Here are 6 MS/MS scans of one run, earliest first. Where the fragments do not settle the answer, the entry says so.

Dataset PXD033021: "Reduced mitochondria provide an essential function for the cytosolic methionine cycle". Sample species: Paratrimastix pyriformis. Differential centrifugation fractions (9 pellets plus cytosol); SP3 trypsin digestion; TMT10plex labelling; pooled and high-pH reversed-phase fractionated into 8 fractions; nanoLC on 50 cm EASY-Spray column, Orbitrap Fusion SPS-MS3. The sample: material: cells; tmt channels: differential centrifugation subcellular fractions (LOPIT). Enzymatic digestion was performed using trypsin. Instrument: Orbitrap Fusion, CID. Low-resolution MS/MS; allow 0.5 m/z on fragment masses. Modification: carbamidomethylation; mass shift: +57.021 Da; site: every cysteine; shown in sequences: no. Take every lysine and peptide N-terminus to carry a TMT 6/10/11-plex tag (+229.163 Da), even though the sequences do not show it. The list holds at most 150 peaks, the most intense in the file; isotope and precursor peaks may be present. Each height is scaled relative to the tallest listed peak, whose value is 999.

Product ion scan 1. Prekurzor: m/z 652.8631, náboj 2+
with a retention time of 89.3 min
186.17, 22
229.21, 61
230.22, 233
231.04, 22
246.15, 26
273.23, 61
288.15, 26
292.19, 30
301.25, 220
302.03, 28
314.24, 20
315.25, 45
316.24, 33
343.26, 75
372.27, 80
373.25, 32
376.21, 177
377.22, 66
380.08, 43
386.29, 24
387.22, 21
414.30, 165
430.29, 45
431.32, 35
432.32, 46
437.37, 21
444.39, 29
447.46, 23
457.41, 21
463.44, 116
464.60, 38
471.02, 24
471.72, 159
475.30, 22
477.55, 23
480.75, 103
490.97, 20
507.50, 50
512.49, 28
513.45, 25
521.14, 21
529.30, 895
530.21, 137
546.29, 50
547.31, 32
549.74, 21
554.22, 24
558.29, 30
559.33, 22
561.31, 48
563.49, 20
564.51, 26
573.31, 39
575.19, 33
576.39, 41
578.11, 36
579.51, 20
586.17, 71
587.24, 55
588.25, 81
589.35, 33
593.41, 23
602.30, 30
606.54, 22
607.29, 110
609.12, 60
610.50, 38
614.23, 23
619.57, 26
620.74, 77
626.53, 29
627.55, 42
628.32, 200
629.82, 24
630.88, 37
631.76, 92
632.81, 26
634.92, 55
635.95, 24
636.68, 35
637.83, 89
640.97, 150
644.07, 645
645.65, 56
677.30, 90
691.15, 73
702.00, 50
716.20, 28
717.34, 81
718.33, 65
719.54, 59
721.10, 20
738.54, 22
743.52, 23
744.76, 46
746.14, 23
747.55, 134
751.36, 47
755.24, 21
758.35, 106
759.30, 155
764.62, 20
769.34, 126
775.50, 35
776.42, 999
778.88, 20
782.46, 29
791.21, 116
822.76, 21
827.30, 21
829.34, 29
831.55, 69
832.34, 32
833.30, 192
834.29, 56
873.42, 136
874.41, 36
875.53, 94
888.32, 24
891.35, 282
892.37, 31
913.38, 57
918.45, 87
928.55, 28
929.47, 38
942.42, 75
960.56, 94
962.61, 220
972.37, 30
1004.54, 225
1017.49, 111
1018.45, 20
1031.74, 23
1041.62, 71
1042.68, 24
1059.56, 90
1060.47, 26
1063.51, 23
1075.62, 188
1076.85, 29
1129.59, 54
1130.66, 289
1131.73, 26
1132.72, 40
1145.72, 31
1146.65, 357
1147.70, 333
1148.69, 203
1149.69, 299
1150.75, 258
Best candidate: AIDVMNSVAR
Conf.: very high, 99%
Other possibilities: -
Molecular formula: C52[13C]4H98N15[15N]O17S
Precursor error: -0.4 ppm
Share of listed intensity explained: 40%
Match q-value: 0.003
Annotation:
mz,ion
246.15,y2+
432.32,y4+
546.29,y5+
677.30,y6+
776.42,y7+
891.35,y8+
1004.54,y9+
301.25,b1+
414.30,b2+
529.30,b3+
628.32,b4+
873.42,b6+
960.56,b7+
1059.56,b8+
1130.66,b9+
758.35,y7-H2O+
1041.62,b8-H2O+
273.23,a1+
386.29,a2+
759.30,b5+ or y7-NH3+
644.07,parent-H2O++
530.21,b3+ isotope
892.37,y8+ isotope
1042.68,b8-H2O+ isotope
1060.47,b8+ isotope
1131.73,b9+ isotope

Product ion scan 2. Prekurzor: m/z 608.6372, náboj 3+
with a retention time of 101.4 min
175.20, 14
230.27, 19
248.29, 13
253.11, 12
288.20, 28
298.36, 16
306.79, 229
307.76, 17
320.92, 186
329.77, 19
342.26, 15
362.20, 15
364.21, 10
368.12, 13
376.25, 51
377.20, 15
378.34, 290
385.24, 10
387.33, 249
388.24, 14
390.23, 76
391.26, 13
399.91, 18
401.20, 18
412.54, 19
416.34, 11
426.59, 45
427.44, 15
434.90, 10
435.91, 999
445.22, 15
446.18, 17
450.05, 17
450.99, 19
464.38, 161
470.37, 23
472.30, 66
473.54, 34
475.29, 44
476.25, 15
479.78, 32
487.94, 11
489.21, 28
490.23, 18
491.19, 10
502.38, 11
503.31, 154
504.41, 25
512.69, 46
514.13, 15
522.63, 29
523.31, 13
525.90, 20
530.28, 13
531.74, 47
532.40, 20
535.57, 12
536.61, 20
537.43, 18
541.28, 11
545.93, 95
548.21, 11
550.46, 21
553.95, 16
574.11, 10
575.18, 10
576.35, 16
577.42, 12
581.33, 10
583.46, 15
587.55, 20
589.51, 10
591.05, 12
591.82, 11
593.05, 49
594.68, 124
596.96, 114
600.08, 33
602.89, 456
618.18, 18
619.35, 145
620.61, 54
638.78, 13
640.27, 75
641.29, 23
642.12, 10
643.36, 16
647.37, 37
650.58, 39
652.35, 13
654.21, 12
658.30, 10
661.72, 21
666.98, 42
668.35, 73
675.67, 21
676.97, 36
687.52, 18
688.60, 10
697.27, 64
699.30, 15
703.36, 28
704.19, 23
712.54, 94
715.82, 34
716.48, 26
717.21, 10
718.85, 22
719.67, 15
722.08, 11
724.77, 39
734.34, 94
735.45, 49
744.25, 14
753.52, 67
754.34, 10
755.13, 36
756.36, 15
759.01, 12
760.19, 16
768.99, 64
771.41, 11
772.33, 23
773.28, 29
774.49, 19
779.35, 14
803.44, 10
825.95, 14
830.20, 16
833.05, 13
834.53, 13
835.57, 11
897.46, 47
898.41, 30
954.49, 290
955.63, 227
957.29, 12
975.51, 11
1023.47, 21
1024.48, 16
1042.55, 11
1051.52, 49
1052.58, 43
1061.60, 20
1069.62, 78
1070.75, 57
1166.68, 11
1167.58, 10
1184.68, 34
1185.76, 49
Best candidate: CLHDN(deam)GYDFAIIR
Conf.: very high, 99%
Other possibilities: -
Molecular formula: C78[13C]4H123N20[15N]O24S
Precursor error: +1.2 ppm
Share of listed intensity explained: 55%
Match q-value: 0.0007
Annotation:
mz,ion
288.20,y2+
472.30,y4+
619.35,y5+
734.34,y6+
897.46,y7+
954.49,y8+
1069.62,y9+
1184.68,y10+
390.23,b1+
503.31,b2+
640.27,b3+
320.92,b3++
378.34,b4++
435.91,b5++
464.38,b6++
545.93,b7++
676.97,b9++
712.54,b10++
768.99,b11++
1051.52,y9-H2O+
475.29,a2+
594.68,b8-NH3++ or b8-H2O++
602.89,parent-H2O+++
391.26,b1+ isotope
504.41,b2+ isotope
641.29,b3+ isotope
735.45,y6+ isotope
898.41,y7+ isotope
1070.75,y9+ isotope

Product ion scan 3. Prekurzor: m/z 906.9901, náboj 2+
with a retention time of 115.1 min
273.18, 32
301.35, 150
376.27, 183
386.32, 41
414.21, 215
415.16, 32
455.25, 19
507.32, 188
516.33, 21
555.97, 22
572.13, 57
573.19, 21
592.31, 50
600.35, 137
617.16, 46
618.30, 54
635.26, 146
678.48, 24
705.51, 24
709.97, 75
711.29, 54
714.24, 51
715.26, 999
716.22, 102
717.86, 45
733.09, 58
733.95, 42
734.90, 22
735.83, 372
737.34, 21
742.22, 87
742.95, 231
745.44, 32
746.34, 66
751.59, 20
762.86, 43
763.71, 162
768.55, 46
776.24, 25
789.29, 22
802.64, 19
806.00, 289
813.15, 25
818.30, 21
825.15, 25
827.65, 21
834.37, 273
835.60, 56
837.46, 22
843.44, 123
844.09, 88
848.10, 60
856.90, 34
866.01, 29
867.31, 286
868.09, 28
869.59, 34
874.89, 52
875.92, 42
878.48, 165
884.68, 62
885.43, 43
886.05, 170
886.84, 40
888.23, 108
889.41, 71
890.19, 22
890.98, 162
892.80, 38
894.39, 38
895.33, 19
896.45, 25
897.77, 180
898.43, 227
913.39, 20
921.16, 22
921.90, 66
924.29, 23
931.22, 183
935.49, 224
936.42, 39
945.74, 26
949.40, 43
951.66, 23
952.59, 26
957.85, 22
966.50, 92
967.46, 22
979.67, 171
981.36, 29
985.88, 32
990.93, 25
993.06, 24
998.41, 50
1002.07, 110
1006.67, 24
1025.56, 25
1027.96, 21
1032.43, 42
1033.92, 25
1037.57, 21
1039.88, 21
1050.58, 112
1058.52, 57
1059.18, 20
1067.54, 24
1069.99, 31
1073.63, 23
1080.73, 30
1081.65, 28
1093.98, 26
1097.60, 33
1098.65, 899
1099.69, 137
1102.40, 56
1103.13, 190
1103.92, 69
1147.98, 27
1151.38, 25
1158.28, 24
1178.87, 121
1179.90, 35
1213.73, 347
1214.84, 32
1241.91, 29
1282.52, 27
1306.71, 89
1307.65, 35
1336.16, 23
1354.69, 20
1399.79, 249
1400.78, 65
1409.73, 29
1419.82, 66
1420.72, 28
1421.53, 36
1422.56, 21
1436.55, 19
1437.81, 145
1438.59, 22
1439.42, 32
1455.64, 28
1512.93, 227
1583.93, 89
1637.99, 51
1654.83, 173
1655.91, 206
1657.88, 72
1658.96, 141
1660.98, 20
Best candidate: ALWDYTAQQMK
Conf.: very high, 99%
Other possibilities: -
Molecular formula: C77[13C]8H131N17[15N]2O22S
Precursor error: +0.6 ppm
Share of listed intensity explained: 46%
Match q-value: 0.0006
Annotation:
mz,ion
376.27,y1+
507.32,y2+
635.26,y3+
834.37,y5+
935.49,y6+
1098.65,y7+
1213.73,y8+
1399.79,y9+
1512.93,y10+
301.35,b1+
414.21,b2+
600.35,b3+
715.26,b4+
878.48,b5+
979.67,b6+
1050.58,b7+
1178.87,b8+
1306.71,b9+
1437.81,b10+
745.44,y4-H2O+
273.18,a1+
386.32,a2+
897.77,parent-H2O++
415.16,b2+ isotope
716.22,b4+ isotope
936.42,y6+ isotope
1099.69,y7+ isotope
1179.90,b8+ isotope
1214.84,y8+ isotope
1307.65,b9+ isotope
1400.78,y9+ isotope

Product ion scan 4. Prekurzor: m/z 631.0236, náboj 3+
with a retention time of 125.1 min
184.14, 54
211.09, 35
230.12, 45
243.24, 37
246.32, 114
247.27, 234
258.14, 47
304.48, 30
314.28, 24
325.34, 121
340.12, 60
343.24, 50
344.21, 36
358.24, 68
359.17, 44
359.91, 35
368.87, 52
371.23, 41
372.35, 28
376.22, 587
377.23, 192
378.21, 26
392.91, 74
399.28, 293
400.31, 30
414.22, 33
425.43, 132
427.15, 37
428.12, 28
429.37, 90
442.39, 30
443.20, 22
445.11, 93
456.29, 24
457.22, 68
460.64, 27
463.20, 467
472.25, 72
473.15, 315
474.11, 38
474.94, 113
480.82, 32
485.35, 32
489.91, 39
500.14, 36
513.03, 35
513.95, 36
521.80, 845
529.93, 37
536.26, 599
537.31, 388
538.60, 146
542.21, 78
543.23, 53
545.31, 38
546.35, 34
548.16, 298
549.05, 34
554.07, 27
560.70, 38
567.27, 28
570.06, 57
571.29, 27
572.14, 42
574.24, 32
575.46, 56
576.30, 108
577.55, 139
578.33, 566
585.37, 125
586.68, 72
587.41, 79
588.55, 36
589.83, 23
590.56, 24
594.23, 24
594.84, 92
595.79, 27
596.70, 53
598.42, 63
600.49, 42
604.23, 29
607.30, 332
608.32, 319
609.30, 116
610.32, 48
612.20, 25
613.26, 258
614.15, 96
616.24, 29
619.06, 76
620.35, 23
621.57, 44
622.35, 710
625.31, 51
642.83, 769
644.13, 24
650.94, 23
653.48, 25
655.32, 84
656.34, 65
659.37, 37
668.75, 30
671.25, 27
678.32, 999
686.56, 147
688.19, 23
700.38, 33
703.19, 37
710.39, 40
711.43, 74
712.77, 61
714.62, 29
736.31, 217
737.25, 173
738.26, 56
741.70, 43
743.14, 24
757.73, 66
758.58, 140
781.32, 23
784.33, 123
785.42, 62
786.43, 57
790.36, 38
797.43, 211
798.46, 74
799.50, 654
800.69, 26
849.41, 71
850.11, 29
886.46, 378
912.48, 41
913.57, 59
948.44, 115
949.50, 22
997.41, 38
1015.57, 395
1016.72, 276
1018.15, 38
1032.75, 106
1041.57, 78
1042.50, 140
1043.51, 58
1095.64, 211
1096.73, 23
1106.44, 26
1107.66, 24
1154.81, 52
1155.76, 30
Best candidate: IAQLEQ(deam)ELEACK
Conf.: moderate, 65%
Other possibilities: IAQ(deam)LEQELEACK [very low, 20%]; other [very low, 15%]
Annotation, taking the likeliest candidate:
mz,ion
376.22,y1+
536.26,y2+
607.30,y3+
736.31,y4+
849.41,y5+
425.43,y5++
343.24,b1+
414.22,b2+
542.21,b3+
655.32,b4+
784.33,b5+
913.57,b6+
1042.50,b7+
521.80,b7++
578.33,b8++
642.83,b9++
678.32,b10++
758.58,b11++
377.23,y1+ isotope
785.42,b5+ isotope
1043.51,b7+ isotope

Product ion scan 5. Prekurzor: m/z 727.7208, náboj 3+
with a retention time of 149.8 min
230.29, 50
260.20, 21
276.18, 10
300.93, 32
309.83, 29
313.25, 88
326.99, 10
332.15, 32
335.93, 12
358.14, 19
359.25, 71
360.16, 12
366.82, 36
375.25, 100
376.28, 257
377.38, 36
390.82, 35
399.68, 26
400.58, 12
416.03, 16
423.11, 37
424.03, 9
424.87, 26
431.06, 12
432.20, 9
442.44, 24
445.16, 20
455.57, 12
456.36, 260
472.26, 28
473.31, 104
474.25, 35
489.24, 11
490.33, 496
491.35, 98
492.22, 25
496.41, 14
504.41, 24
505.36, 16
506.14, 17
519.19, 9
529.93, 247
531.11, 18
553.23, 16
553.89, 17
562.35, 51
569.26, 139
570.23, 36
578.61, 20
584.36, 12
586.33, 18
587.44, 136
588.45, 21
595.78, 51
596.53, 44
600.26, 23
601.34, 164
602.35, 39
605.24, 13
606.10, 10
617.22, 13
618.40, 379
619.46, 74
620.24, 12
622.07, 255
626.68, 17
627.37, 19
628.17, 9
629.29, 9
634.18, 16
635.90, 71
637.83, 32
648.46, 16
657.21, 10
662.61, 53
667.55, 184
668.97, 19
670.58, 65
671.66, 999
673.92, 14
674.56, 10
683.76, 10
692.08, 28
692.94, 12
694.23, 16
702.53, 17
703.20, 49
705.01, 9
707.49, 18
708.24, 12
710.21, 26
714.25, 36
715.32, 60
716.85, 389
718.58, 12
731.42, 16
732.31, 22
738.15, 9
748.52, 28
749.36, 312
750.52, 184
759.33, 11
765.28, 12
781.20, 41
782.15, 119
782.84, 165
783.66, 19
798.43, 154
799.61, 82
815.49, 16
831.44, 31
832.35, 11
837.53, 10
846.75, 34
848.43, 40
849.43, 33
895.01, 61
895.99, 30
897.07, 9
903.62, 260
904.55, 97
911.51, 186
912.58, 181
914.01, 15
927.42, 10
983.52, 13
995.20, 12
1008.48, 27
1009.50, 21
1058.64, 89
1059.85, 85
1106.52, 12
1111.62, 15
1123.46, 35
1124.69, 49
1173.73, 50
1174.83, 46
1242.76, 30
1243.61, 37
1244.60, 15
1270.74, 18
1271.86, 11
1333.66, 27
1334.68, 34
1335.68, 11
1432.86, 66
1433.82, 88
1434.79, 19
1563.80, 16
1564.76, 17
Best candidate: EPITQIFDCVMQNK
Conf.: very high, 99%
Other possibilities: -
Molecular formula: C90[13C]8H159N21[15N]2O28S2
Precursor error: +1.4 ppm
Share of listed intensity explained: 55%
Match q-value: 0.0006
Annotation:
mz,ion
376.28,y1+
490.33,y2+
618.40,y3+
309.83,y3++
749.36,y4+
375.25,y4++
848.43,y5+
424.87,y5++
1008.48,y6+
1123.46,y7+
562.35,y7++
635.90,y8++
456.36,b2+
569.26,b3+
798.43,b5+
911.51,b6+
1058.64,b7+
529.93,b7++
1173.73,b8+
587.44,b8++
1333.66,b9+
667.55,b9++
1432.86,b10+
716.85,b10++
782.84,b11++
903.62,b13++
473.31,y2-NH3+
601.34,y3-NH3+
831.44,y5-NH3+
377.38,y1+ isotope
474.25,y2-NH3+ isotope
491.35,y2+ isotope
570.23,b3+ isotope
602.35,y3-NH3+ isotope
619.46,y3+ isotope
750.52,y4+ isotope
799.61,b5+ isotope
832.35,y5-NH3+ isotope
1009.50,y6+ isotope
1174.83,b8+ isotope

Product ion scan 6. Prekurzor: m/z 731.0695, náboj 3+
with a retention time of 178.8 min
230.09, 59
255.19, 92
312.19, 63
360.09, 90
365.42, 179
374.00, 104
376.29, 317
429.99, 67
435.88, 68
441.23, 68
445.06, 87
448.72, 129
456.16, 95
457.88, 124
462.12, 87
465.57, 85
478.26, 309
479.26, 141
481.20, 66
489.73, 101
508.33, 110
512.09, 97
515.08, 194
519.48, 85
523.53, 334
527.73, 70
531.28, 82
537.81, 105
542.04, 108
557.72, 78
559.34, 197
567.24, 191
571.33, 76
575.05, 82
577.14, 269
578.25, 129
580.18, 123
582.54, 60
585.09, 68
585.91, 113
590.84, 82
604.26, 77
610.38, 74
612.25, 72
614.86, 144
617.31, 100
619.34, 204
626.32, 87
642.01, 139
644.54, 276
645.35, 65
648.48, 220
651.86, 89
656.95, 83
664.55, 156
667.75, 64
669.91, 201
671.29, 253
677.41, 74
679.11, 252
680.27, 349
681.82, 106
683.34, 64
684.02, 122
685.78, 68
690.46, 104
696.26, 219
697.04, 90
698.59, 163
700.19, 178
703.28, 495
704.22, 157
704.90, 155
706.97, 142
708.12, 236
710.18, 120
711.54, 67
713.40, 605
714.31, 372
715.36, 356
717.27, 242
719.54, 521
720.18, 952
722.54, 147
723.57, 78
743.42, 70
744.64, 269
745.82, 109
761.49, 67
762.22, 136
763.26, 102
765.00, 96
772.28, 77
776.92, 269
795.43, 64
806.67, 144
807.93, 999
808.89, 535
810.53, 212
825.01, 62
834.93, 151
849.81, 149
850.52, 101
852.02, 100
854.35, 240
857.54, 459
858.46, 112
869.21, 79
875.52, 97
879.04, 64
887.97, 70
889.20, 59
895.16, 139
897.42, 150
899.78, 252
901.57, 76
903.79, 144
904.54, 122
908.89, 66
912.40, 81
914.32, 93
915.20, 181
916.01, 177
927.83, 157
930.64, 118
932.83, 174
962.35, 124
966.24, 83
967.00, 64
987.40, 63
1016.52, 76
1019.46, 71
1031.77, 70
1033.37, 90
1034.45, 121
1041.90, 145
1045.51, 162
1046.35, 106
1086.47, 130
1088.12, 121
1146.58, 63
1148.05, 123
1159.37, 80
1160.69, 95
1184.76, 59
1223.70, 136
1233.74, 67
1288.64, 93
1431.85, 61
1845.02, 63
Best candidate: IFNVPNMLEAANAVLW(kyn)R
Conf.: very low, 35%
Other possibilities: other [moderate, 65%]
Annotation:
mz,ion
478.26,y3+
577.14,y4+
648.48,y5+
762.22,y6+
1033.37,y9+
1146.58,y10+
696.26,y12++
604.26,b3+
703.28,b4+
1045.51,b7+
523.53,b7++
644.54,b9++
680.27,b10++
807.93,b13++
857.54,b14++
559.34,y4-H2O+
1016.52,y9-NH3+
897.42,b6-NH3+
914.32,b6+ or b15++
578.25,y4+ isotope
704.22,b4+ isotope
1046.35,b7+ isotope